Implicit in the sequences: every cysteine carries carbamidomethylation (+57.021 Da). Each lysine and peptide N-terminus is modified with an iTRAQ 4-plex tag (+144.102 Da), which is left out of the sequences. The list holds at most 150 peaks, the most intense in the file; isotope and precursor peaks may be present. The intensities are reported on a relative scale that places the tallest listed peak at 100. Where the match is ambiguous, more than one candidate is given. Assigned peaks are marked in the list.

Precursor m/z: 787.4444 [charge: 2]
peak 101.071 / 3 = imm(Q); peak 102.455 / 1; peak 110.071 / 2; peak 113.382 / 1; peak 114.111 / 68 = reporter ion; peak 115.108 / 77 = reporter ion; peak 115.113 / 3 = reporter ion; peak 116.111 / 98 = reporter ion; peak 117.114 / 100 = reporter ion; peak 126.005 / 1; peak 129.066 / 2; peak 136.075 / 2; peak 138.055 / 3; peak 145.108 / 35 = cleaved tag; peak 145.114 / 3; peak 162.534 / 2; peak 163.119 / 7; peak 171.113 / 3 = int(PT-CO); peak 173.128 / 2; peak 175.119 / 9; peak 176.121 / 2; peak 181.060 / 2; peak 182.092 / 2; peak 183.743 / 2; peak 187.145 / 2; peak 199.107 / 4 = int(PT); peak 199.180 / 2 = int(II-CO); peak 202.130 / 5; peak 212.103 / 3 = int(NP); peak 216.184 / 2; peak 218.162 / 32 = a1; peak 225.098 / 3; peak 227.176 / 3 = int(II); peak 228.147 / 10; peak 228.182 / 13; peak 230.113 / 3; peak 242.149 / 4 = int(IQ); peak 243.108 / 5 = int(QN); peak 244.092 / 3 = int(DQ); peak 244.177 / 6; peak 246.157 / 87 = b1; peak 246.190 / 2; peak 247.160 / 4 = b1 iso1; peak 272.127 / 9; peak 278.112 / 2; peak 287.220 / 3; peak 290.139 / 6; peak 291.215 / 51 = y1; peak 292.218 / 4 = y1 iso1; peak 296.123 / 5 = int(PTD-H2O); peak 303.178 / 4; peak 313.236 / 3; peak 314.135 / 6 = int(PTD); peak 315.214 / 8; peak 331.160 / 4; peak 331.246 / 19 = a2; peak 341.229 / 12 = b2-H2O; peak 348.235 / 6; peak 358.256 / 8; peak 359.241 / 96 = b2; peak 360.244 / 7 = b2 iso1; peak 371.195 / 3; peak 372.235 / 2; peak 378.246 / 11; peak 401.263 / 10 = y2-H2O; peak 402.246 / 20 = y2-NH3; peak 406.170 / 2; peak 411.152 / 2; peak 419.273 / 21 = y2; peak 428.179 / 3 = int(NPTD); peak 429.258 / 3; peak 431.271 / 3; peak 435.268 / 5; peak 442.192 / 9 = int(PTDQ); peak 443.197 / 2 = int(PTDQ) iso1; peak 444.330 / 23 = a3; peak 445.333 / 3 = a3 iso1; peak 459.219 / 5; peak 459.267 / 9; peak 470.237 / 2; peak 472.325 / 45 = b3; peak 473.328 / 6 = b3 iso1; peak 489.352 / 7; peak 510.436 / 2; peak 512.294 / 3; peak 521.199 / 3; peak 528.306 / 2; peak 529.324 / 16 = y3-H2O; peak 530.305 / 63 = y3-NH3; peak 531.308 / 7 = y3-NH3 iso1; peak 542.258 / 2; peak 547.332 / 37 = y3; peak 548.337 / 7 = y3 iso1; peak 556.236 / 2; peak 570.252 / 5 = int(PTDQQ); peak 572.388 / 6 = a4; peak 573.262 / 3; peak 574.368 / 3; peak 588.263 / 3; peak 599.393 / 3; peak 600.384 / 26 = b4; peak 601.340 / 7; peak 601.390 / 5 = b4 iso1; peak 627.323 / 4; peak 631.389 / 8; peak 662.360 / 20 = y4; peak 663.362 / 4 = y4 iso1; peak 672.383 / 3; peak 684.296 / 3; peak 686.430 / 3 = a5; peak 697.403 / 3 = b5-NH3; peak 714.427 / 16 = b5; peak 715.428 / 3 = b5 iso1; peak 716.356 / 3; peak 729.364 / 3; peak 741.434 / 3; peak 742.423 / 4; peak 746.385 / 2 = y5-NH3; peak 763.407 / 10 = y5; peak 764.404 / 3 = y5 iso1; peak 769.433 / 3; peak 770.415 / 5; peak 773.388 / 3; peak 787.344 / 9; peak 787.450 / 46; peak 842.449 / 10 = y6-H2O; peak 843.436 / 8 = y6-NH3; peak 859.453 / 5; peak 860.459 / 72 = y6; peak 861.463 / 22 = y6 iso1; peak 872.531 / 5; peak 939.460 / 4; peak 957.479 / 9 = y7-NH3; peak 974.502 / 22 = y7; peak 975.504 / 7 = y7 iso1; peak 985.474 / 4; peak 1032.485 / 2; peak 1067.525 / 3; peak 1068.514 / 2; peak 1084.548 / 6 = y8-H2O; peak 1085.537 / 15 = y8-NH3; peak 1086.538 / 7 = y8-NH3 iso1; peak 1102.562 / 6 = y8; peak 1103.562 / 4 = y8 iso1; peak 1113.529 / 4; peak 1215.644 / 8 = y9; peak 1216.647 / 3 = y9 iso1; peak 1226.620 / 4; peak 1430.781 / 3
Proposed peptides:
  TIIQNPTDQQK - 0.99
Elemental formula: C62[13C]6H116N18[15N]2O22 | Calculated mass: 1572.8715 Da | Mass error: +1.7 ppm | Share of listed intensity explained: 78% | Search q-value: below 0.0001 | Protein: Proliferation-associated protein 2G4 (Pa2g4, P50580) | Organism: Mus musculus | Order taken from the database: none

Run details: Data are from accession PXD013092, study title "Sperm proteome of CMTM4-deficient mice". The sample under study is from Mus musculus. Enzyme used for proteolysis: trypsin. For these measurements the instrument was Q Exactive.